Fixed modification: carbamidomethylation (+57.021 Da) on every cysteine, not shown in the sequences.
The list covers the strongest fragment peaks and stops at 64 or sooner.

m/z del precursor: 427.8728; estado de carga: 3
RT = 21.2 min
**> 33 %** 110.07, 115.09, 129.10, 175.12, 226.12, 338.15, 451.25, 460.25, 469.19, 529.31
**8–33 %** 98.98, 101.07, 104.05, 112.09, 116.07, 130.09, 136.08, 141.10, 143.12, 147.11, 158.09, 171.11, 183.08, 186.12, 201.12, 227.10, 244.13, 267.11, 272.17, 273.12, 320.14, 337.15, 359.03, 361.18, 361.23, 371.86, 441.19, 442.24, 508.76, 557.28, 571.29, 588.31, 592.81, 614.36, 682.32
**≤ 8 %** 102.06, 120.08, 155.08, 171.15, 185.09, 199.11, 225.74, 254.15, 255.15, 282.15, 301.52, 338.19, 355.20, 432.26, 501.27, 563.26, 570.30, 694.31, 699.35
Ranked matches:
1. HEAMPQQVADR: 99%
Modifications: none | Formula: C52H84N18O18S | Theoretical neutral mass: 1280.5932 Da | Error: +2.7 ppm | Share of listed intensity explained: 48% | Cleavages seen: 6 of 10 | Source protein: Elongation factor G-like protein EF-G2 (OGH68_06285, A0ABY6IHC0) | Location: 717-727 | Observed mass: 1280.597 Da
Fragment matches: immonium Q = 101.07, immonium E = 102.06, immonium M = 104.05, immonium H = 110.07, immonium R-17 = 112.09, int(VA-28) = 143.12, y1-17 = 158.09, int(VA) = 171.11, y1 = 175.12, int(PQ) = 226.12, b2 = 267.11, y2-17 = 273.12, b3-18 = 320.14, b3 = 338.15, a4 = 441.19, y4-18 = 442.24, y4 = 460.25, b4 = 469.19, y5-18 = 570.30, y5-17 = 571.29, y5 = 588.31, y6-17 = 699.35

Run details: Sample origin: Streptomyces peucetius subsp. caesius. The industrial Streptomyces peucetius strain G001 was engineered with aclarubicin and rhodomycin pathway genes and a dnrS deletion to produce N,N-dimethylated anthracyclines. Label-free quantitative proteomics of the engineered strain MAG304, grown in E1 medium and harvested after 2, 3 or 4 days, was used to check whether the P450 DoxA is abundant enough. Peptides were produced with trypsin as the protease. Instrument: Q Exactive HF, HCD.